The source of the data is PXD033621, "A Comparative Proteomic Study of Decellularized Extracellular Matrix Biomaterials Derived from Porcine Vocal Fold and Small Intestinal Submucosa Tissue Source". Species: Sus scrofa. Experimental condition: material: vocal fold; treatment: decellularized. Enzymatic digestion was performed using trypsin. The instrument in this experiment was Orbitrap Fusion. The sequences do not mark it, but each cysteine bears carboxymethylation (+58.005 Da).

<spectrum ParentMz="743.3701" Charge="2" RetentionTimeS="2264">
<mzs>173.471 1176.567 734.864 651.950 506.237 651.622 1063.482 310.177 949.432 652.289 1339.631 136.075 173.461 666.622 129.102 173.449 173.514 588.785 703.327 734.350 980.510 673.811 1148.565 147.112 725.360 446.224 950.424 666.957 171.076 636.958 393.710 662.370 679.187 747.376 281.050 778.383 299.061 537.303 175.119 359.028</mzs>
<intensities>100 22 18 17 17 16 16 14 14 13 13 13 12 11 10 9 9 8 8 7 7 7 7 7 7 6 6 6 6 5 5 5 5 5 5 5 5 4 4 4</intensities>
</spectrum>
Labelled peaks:
- 147.112: y1
- 310.177: y2
- 537.303: y4
- 980.510: y8
- 506.237: b4
- 747.376: b6
- 949.432: b8
- 1063.482: b9
- 1176.567: b10
- 588.785: b10 2+
- 1339.631: b11
- 129.102: y1-H2O
- 1148.565: a10
- 734.864: precursor-NH3 2+
- 136.075: imm(Y)
Peptide call: RAYDLQSDNLYK
Reliability: 0.99
Modified residues: none; Chemical formula: C65H100N18O22; Calculated monoisotopic mass: 1484.7260 Da; Share of listed intensity explained: 38%; Cleavages seen: 6 of 11